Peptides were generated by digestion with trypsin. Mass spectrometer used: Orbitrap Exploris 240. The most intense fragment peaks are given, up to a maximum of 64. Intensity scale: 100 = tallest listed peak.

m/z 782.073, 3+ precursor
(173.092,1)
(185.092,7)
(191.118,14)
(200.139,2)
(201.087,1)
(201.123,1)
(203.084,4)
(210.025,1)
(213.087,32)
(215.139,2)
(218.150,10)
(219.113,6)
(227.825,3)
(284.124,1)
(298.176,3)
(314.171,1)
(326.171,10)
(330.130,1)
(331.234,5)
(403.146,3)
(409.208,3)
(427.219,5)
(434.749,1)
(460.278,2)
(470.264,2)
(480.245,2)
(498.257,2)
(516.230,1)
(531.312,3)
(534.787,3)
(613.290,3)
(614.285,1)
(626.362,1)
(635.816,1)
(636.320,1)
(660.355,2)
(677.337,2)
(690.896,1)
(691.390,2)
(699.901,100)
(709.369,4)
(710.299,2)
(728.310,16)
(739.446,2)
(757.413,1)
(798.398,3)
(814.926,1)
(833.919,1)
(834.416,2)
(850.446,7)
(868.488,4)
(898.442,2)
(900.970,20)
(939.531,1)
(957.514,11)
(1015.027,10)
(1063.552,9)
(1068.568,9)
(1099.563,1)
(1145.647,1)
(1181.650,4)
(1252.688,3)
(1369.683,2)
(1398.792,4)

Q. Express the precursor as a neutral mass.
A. It comes to 2343.197 Da, via (m/z − 1.00728) × 3.

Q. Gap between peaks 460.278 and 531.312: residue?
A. The gap equals 71.034 and corresponds to alanine (A), which has a residue mass of 71.037.

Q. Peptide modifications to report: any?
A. None.

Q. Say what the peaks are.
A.
218.150,y2
331.234,y3
460.278,y4
531.312,y5
660.355,y6
1145.647,y11
1398.792,y13
699.901,y13++
757.413,y14++
814.926,y15++
850.446,y16++
900.970,y17++
957.514,y18++
1015.027,y19++
1063.552,y20++
709.369,y20+++
219.113,b2
1099.563,b21++
200.139,y2-H2O
201.123,y2-NH3
690.896,y13-H2O++
691.390,y13-NH3++
833.919,b16-H2O++
834.416,b16-NH3++
898.442,b17-H2O++
191.118,a2
173.092,TA internal
185.092,PD-CO internal
201.087,EA internal
213.087,PD internal
215.139,IT internal
284.124,APD internal
314.171,AIE internal
326.171,PDI internal
330.130,EAE internal
403.146,TADD internal
427.219,PDIT internal
498.257,PDITA internal
626.362,PRITSA internal

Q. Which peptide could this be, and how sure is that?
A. FAPDITADDPRITSAIEAELAK - 95%